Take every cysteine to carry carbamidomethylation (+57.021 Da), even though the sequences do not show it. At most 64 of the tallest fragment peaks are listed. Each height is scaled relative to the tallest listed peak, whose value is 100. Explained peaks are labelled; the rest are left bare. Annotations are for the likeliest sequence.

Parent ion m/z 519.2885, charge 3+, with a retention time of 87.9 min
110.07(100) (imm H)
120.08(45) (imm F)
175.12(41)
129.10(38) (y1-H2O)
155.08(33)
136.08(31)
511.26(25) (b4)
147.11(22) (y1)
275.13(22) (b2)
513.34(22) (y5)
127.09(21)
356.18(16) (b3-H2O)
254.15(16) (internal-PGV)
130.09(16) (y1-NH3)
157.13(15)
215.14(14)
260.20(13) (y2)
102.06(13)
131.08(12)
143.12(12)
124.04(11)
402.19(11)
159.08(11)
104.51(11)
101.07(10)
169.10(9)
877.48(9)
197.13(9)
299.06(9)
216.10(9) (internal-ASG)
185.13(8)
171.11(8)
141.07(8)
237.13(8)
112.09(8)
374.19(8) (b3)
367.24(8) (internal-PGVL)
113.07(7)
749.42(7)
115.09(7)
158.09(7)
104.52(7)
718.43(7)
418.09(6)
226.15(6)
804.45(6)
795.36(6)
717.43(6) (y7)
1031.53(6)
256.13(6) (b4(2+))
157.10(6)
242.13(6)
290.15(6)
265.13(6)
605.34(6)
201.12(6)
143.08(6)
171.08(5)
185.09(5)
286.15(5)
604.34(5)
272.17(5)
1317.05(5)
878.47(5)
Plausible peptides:
- HHVHVAASGFPGVLK	confident
Modified residues: none; Monoisotopic mass: 1554.8419 Da; Error: +1.1 ppm; Backbone bonds with an ion: 7 of 14; From protein: Glycoside hydrolase, family 31 (L490_3987, A0ABR4RAW1); Position in protein: 255-269; Neutral mass: 1554.844 Da; Stretches of unproven order: V5-S8, G9-F10, P11-V13

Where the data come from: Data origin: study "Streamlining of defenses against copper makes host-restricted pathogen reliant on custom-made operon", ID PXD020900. The biological source of the sample is Bordetella bronchiseptica. Sample conditions: material: cells; medium: Stainer-Scholte medium. The digesting enzyme was trypsin. These spectra were measured on Q Exactive.